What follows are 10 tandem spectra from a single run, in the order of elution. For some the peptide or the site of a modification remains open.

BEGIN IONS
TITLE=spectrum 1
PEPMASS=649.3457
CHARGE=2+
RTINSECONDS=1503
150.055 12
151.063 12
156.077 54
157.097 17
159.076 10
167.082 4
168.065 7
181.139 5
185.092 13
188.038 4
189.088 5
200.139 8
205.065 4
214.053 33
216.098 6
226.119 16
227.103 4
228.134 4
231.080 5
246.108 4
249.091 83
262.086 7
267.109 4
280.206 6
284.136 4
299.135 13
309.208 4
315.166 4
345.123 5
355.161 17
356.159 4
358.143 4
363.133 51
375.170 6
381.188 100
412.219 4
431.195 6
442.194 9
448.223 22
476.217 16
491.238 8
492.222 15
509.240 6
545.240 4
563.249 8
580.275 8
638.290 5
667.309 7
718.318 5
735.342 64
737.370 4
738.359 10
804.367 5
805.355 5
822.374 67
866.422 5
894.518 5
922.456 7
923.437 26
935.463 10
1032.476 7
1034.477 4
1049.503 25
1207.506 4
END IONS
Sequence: unknown
Measured neutral mass: 1296.677 Da

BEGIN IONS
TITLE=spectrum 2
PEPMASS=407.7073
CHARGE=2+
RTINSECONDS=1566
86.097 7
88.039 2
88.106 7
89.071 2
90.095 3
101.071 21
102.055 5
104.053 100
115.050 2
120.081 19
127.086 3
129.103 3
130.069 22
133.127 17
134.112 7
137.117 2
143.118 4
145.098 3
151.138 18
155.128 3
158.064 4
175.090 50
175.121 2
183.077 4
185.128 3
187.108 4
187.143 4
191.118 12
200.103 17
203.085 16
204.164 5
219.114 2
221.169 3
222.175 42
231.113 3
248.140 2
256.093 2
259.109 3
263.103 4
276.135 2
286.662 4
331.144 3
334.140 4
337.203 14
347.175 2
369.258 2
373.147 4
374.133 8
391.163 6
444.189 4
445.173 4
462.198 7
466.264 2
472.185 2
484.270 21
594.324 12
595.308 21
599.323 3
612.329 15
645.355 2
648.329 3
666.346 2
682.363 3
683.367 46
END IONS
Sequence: MAQFDAK(+4), probability 99%
Formula: C35H51[2H]4N9O11S
Measured neutral mass: 813.400 Da
Fragment matches: D immonium 88.04, Q immonium 101.07, M immonium 104.05, F immonium 120.08, y1-18 133.13, y1-17 134.11, y1 151.14, a2 175.09, int(AQ) 200.10, b2 203.09, y2-18 204.16, y2 222.18, int(QF-28) 248.14, int(FD) 263.10, int(QF) 276.14, b3 331.14, int(FDA) 334.14, y3 337.20, int(AQF) 347.18, int(QFD) 391.16, int(AQFD) 462.20, y4-18 466.26, y4 484.27, y5-18 594.32, y5-17 595.31, y5 612.33, y6-17 666.35, y6 683.37

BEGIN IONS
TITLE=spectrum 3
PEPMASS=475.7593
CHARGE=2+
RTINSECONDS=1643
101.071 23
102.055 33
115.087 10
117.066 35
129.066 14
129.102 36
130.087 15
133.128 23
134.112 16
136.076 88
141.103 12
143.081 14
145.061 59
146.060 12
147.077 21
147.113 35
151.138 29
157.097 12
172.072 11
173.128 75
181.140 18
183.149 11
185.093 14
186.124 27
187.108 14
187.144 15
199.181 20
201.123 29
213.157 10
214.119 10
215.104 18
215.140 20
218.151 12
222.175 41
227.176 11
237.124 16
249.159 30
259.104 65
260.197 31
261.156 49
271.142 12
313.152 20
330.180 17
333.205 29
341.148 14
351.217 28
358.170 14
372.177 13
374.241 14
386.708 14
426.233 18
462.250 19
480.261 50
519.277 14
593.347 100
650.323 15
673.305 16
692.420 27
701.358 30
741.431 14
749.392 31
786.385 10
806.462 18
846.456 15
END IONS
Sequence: SGNVLEEAK(+4), probability 99%
Formula: C39H63[2H]4N11O16
Measured neutral mass: 949.504 Da
Fragment matches: E immonium 102.06, a2 117.07, y1-18 133.13, y1-17 134.11, b2 145.06, y1 151.14, y2 222.18, b3 259.10, int(GNV) 271.14, a4 330.18, y3-18 333.21, b4-17 341.15, y3 351.22, b4 358.17, int(LEE) 372.18, y4-18 462.25, y4 480.26, y5 593.35, y6 692.42, y7 806.46, y8-17 846.46

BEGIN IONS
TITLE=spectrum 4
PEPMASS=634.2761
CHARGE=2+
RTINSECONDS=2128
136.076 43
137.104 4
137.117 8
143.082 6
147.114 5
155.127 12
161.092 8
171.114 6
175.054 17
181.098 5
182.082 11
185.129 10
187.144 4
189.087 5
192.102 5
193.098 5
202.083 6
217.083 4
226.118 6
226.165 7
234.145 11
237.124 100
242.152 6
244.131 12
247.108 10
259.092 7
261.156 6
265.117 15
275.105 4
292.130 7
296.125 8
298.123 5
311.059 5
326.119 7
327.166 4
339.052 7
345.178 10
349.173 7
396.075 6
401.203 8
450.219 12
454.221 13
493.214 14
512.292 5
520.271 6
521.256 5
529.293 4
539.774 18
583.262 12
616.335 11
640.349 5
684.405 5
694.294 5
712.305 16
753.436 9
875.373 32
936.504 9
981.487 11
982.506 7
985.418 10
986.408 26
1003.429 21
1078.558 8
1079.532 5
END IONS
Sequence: TYQYEEC[+125.0477]AK[+8.0142], probability 90%
Measured neutral mass: 1266.538 Da
Fragment matches: Y immonium 136.08, y1-18 137.12, y1 155.13, y2 226.17, a2 237.12, b2-18 247.11, int(EE) 259.09, b2 265.12, int(YQ) 292.13, y3 454.22, y7-18(2+) 493.21, y4 583.26, y5-18 694.29, y5 712.31, y6 875.37, y7-18 985.42, y7-17 986.41, y7 1003.43

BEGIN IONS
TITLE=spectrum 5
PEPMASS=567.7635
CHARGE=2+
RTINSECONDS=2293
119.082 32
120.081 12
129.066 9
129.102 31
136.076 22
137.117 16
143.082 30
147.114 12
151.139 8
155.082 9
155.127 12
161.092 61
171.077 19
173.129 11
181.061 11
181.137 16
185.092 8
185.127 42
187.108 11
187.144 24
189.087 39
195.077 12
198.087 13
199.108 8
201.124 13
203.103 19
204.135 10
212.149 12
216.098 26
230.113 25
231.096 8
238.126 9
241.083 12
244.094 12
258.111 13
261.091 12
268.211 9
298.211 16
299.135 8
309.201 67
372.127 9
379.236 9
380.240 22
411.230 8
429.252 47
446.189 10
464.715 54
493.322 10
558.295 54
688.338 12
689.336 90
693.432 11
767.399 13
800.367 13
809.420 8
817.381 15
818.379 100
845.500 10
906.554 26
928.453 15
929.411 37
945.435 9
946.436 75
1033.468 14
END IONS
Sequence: TSQEMEMLR(+10), probability 99%
Formula: C38[13C]6H77N9[15N]4O17S2
Measured neutral mass: 1133.512 Da
Fragment matches: a2 161.09, b2-18 171.08, y1 185.13, b2 189.09, int(SQ-18) 198.09, int(SQ) 216.10, int(QE-28) 230.11, int(QE) 258.11, int(EM) 261.09, y2 298.21, b3-18 299.14, y3 429.25, b4 446.19, y7-18(2+) 464.72, y4 558.30, y5 689.34, y6-18 800.37, y6 818.38, y7-17 929.41, y7 946.44, y8 1033.47

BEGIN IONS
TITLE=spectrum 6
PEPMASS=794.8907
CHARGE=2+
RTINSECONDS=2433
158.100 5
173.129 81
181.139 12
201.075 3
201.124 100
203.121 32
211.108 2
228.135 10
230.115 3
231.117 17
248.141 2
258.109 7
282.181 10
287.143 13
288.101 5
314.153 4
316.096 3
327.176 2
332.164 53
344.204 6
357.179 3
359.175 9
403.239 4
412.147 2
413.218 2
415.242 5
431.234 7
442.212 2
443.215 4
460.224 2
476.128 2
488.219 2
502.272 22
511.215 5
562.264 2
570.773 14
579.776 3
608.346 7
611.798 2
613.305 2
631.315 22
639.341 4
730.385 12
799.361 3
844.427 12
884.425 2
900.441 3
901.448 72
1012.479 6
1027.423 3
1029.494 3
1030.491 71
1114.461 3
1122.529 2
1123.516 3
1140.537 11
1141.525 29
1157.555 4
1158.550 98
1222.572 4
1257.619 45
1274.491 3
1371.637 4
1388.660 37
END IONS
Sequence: TVMVQEGNVESAYR(+6), probability 99%
Formula: C60[13C]6H107N19O24S
Measured neutral mass: 1587.767 Da
Fragment matches: a2 173.13, y1 181.14, b2 201.12, int(VM-28) 203.12, int(VQ) 228.14, int(QE-28) 230.12, int(VM) 231.12, int(QE) 258.11, b3-18 314.15, y2-17 327.18, b3 332.16, y2 344.20, int(VQE) 357.18, int(MVQ) 359.18, a4 403.24, b4-18 413.22, y3 415.24, b4 431.23, int(MVQE) 488.22, y4 502.27, y10-18(2+) 570.77, y10(2+) 579.78, y5-18 613.31, y5 631.32, y6 730.39, y7 844.43, y8-17 884.43, y8 901.45, y9-18 1012.48, y9 1030.49, y10-18 1140.54, y10-17 1141.53, y10 1158.55, y11 1257.62, y12-17 1371.64, y12 1388.66

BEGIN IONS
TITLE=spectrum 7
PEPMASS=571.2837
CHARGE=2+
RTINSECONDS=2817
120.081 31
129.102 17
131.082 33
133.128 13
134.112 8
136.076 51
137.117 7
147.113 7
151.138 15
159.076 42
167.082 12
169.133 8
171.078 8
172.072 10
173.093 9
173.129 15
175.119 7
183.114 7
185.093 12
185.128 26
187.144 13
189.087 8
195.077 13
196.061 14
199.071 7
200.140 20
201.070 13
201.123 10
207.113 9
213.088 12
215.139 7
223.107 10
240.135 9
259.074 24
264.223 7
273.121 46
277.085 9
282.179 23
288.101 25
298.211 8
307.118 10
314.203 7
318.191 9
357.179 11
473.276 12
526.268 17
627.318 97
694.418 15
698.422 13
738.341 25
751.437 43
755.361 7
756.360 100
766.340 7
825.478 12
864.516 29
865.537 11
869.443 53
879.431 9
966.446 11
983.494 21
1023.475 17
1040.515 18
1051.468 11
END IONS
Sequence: TGNLETC[+125.0477]LR[+10.0083], probability 90%
Measured neutral mass: 1140.553 Da
Fragment matches: a2 131.08, b2 159.08, int(GN) 172.07, y1 185.13, b3 273.12, y2 298.21, int(NLE) 357.18, y3 526.27, y4 627.32, y5-18 738.34, y5 756.36, y6 869.44, y7 983.49, y8-17 1023.48, y8 1040.52

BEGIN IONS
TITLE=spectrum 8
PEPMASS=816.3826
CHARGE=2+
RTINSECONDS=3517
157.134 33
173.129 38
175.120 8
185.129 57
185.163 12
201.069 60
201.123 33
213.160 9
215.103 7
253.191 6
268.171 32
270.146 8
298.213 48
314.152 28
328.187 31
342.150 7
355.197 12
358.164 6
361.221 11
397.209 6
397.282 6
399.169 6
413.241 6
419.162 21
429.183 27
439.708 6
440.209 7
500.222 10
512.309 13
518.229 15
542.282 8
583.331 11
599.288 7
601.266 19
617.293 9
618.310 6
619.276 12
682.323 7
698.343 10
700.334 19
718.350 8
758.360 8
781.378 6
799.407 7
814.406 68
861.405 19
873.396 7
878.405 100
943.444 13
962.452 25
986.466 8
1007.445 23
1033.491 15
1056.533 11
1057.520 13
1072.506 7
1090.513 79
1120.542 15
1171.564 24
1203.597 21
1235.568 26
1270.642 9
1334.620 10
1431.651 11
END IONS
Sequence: SLC[+125.0477]IGATYDVTDSR[+6.0201], probability 90%
Measured neutral mass: 1630.751 Da
Fragment matches: a2 173.13, b2 201.12, y2 268.17, int(C[+125.0477]IG) 399.17, b3 429.18, b5 599.29, y6 698.34, y7 861.41, y8 962.45, y9 1033.49, y10-18 1072.51, y10 1090.51, y11 1203.60, y12 1431.65

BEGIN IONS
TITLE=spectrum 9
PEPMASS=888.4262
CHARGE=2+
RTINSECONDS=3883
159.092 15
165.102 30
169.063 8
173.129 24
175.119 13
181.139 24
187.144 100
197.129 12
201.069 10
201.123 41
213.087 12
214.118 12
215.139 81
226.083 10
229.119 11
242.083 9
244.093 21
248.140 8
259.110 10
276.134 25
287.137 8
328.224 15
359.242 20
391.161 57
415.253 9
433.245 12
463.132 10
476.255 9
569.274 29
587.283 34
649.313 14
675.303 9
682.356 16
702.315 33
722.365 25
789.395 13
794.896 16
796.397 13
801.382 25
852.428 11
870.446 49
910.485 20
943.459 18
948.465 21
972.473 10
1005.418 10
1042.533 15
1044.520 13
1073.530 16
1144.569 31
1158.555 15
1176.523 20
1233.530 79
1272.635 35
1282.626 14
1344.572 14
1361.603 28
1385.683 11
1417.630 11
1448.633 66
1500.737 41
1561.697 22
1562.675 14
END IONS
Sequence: TLLSQGC[+125.0477]FVDYQDR[+6.0201], probability 90%
Measured neutral mass: 1774.838 Da
Fragment matches: int(LS-28) 173.13, y1 181.14, a2 187.14, b2-18 197.13, int(LS) 201.12, b2 215.14, int(QD) 244.09, b3 328.22, b4 415.25, y4-18 569.27, y4 587.28, y5 702.32, y6 801.38, y7 948.47, y8 1176.52, y9 1233.53, y10-17 1344.57, y10 1361.60, y11 1448.63, y12 1561.70

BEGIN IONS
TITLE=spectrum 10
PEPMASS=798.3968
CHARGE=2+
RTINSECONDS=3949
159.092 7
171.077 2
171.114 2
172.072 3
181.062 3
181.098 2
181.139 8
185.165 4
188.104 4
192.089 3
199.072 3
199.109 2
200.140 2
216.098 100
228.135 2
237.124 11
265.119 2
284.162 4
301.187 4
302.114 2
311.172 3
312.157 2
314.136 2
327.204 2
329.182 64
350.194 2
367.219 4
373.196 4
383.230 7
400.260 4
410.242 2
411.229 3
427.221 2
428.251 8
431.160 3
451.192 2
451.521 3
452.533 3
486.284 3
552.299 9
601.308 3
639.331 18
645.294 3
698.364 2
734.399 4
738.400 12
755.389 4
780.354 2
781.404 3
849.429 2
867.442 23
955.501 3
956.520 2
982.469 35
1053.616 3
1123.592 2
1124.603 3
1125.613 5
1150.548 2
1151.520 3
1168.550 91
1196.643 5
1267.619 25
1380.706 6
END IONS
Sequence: TNLVWDEVSGQWR(+6), probability 99%
Formula: C65[13C]6H104N20O22
Measured neutral mass: 1594.779 Da
Fragment matches: W immonium 159.09, y1 181.14, a2 188.10, b2-17 199.07, int(NL-28) 200.14, b2 216.10, int(NL) 228.14, a3 301.19, int(WD) 302.11, b3-18 311.17, b3-17 312.16, int(NLV) 327.20, b3 329.18, y2-17 350.19, y2 367.22, b4-18 410.24, b4-17 411.23, b4 428.25, y4 552.30, y5 639.33, y6 738.40, y7-18 849.43, y7 867.44, y8 982.47, y9-18 1150.55, y9-17 1151.52, y9 1168.55, y10 1267.62, y11 1380.71

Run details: The specimen is from Homo sapiens. The sample: strain: HAP1; material: cells; dose: 5 µM; time: 4 hours; extract: diGly (ubiquitin remnant) peptide enrichment. Cleaved with trypsin. Data were collected with HCD fragmentation on Q Exactive Plus.